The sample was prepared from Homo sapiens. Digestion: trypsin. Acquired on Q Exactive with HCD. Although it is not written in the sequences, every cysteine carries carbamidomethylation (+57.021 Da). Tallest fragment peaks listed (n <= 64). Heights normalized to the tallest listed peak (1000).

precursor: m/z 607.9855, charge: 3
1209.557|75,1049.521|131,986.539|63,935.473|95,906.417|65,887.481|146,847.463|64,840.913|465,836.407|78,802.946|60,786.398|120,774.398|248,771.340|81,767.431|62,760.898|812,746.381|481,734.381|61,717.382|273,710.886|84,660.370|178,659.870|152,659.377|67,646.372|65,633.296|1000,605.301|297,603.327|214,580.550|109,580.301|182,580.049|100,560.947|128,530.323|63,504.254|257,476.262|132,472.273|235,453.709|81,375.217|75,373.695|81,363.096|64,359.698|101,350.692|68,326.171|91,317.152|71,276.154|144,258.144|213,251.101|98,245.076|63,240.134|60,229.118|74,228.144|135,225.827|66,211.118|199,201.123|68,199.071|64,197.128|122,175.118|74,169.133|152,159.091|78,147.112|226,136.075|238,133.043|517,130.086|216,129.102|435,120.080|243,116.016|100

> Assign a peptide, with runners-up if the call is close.
VKWQYMVLDEAQALK
Estimated probability: 99%

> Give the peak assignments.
[(746.381, "b12++"), (129.102, "y1-H2O+"), (774.398, "y7+"), (136.075, "immonium Y"), (147.112, "y1+"), (130.086, "y1-NH3+"), (887.481, "y8+"), (935.473, "b7+"), (836.407, "b6+"), (159.091, "immonium W"), (659.377, "y6+"), (530.323, "y5+"), (986.539, "y9+")]